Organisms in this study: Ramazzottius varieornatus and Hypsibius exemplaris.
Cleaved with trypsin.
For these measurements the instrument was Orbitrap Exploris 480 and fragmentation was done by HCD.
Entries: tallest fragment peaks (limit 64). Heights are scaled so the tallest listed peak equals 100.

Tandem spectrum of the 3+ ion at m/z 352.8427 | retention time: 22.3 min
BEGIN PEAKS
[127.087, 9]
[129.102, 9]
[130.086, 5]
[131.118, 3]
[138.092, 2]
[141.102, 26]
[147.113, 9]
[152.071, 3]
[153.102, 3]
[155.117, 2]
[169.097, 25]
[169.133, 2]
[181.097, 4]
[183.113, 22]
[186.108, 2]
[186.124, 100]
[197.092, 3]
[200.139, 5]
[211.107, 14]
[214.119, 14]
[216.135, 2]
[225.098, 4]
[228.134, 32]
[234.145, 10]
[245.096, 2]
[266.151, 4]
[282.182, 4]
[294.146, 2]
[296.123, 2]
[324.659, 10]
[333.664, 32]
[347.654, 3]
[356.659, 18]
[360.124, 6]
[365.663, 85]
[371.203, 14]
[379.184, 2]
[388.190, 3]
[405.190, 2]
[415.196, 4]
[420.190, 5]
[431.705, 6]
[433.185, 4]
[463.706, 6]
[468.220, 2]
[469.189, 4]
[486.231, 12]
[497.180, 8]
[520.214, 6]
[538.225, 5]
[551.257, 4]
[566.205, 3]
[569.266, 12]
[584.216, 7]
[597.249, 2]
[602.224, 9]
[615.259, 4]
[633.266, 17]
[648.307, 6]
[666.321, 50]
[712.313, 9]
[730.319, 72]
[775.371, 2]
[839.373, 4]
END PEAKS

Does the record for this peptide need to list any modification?
Yes, report oxidation on M5.

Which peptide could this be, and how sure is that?
LNVPM(+15.99)DHSK, very high, 99%

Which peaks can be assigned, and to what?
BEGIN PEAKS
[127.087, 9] none
[129.102, 9] y1-H2O
[130.086, 5] y1-NH3
[131.118, 3] none
[138.092, 2] none
[141.102, 26] none
[147.113, 9] y1
[152.071, 3] none
[153.102, 3] none
[155.117, 2] none
[169.097, 25] none
[169.133, 2] none
[181.097, 4] none
[183.113, 22] none
[186.108, 2] y3++
[186.124, 100] int NV-CO
[197.092, 3] none
[200.139, 5] a2
[211.107, 14] b2-NH3
[214.119, 14] int NV
[216.135, 2] y2-H2O
[225.098, 4] int HS
[228.134, 32] b2
[234.145, 10] y2
[245.096, 2] int PM(+15.99)
[266.151, 4] none
[282.182, 4] none
[294.146, 2] none
[296.123, 2] none
[324.659, 10] none
[333.664, 32] y6-CH4SO++
[347.654, 3] none
[356.659, 18] y6-H2O++
[360.124, 6] int PM(+15.99)D
[365.663, 85] y6++
[371.203, 14] y3
[379.184, 2] none
[388.190, 3] none
[405.190, 2] none
[415.196, 4] y7++
[420.190, 5] none
[431.705, 6] none
[433.185, 4] none
[463.706, 6] y8-NH3++
[468.220, 2] y4-H2O
[469.189, 4] none
[486.231, 12] y4
[497.180, 8] int PM(+15.99)DH
[520.214, 6] none
[538.225, 5] none
[551.257, 4] none
[566.205, 3] none
[569.266, 12] y5-CH4SO
[584.216, 7] int PM(+15.99)DHS
[597.249, 2] none
[602.224, 9] none
[615.259, 4] y5-H2O
[633.266, 17] y5
[648.307, 6] none
[666.321, 50] y6-CH4SO
[712.313, 9] y6-H2O
[730.319, 72] y6
[775.371, 2] none
[839.373, 4] none
END PEAKS

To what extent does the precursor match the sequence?
Theoretical m/z = 352.8429, thus error = -0.7 ppm.

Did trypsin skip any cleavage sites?
Zero missed sites.